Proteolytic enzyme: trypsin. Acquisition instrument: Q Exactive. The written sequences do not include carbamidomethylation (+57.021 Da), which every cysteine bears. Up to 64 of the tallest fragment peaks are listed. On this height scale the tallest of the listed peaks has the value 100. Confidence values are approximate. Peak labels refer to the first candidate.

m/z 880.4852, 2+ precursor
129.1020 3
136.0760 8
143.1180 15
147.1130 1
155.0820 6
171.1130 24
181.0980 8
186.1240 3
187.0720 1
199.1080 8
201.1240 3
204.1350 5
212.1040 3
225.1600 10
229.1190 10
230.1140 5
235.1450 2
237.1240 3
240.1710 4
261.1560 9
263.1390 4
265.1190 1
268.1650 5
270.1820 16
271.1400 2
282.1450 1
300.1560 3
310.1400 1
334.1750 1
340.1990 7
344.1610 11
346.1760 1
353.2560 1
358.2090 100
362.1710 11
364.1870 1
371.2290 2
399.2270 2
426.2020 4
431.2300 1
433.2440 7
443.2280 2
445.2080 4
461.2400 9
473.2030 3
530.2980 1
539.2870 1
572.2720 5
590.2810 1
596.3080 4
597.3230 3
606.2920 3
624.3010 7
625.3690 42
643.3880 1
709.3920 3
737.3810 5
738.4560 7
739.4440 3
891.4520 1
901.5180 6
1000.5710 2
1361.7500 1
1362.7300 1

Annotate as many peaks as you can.
358.2090 = y(4) | 625.3690 = y(7) | 171.1130 = b(2) | 270.1820 = b(3) | 143.1180 = a(2) | 362.1710 = int PTY | 344.1610 = int PTY-H2O | 229.1190 = int VE | 261.1560 = y(3) | 461.2400 = int PTYV | 136.0760 = imm. Y | 199.1080 = int PT | 181.0980 = int PT-H2O | 624.3010 = int PTYVY | 340.1990 = y(4)-H2O | 738.4560 = y(8) | 155.0820 = int PG | 901.5180 = y(9) | 204.1350 = y(2) | 737.3810 = y(14)-NH3²⁺ | 268.1650 = int LPG | 426.2020 = int YVY | 263.1390 = int YV | 212.1040 = int PGG | 129.1020 = y(1)-H2O | 201.1240 = int VE-CO | 597.3230 = b(6) | 186.1240 = y(2)-H2O | 237.1240 = int TY-CO | 235.1450 = int YV-CO | 371.2290 = a(4) | 399.2270 = b(4) | 147.1130 = y(1) | 346.1760 = int TYV-H2O | 265.1190 = int TY | 364.1870 = int TYV | 431.2300 = int YLPG | 1361.7500 = y(13) | 539.2870 = int YVYL

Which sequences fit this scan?
GLVEPTYVYLPGIPGGK [99%]

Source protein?
Malate dehydrogenase (tca-16, U9WGI5), residues 250 to 266.